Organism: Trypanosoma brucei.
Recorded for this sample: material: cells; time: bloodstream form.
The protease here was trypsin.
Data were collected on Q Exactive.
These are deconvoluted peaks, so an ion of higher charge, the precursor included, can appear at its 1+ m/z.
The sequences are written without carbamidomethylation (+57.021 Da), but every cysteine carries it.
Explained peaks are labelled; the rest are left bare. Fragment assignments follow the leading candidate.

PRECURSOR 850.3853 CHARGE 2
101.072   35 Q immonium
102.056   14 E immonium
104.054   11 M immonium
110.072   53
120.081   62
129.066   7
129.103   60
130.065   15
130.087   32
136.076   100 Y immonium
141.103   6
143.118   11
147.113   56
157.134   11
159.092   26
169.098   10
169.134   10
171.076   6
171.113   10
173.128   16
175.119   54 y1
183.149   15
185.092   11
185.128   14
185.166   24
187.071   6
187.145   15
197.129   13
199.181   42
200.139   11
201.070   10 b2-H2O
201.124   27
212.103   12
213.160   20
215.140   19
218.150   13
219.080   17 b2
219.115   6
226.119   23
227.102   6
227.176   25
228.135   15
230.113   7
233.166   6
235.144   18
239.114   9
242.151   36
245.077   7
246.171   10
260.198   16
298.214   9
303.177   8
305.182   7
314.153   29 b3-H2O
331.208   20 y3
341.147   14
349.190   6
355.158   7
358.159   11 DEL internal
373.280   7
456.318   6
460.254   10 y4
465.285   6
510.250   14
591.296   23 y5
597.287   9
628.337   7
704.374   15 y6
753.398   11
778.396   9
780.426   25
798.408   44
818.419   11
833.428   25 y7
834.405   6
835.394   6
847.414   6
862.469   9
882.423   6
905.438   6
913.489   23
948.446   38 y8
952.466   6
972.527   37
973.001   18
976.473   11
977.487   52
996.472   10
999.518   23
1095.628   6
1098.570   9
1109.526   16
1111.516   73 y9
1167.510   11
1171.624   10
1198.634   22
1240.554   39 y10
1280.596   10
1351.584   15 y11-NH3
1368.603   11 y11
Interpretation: MSLQEYDELMEGVR [very strong, 99%]
Calculated mass: 1698.7593 Da; Mass error: -1.9 ppm; Bond coverage: 11 of 13; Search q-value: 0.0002; Source protein: pyridoxal kinase (Tb06.5F5.240, D6XI07); Protein's organism: Trypanosoma brucei; Precursor neutral mass: 1698.756 Da